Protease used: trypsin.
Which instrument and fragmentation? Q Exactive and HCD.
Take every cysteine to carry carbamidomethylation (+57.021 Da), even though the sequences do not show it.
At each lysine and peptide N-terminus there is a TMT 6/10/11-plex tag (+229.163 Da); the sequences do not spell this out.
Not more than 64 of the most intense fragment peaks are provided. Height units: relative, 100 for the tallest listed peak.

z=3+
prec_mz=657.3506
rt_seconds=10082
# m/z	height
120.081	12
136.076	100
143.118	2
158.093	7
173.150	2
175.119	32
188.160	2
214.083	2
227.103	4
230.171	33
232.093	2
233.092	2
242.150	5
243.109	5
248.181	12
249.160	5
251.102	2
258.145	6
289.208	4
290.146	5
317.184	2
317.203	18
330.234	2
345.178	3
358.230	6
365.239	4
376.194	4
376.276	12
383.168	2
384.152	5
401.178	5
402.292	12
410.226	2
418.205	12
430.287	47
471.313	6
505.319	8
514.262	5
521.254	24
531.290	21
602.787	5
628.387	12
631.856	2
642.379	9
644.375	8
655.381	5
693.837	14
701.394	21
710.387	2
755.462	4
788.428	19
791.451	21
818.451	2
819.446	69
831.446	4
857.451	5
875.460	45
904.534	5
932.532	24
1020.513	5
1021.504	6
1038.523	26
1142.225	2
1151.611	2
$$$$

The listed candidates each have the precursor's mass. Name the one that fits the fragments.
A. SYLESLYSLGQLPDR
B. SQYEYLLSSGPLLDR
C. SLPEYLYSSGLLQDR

The peptide is SLPEYLYSSGLLQDR (C). Matching the b and y ions to the spectrum gives 3 for A, 3 for B and 14 for C.

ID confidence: 99%
Peak annotations: imm. Y (136.076), y1-17 (158.093), y1 (175.119), SSG-18 internal (214.083), PE internal (227.103), tag ion (230.171), SSG internal (232.093), YS-18 internal (233.092), LQ internal (242.150), YS internal (251.102), SGL internal (258.145), a1 (289.208), y2 (290.146), b1 (317.203), SSGL internal (345.178), y3-17 (401.178), a2 (402.292), y3 (418.205), b2 (430.287), y4-17 (514.262), y4 (531.290), y5 (644.375), y6 (701.394), y7 (788.428), a5 (791.451), b5 (819.446), y8-18 (857.451), y8 (875.460), a6 (904.534), b6 (932.532), y9-18 (1020.513), y9-17 (1021.504), y9 (1038.523), y10 (1151.611)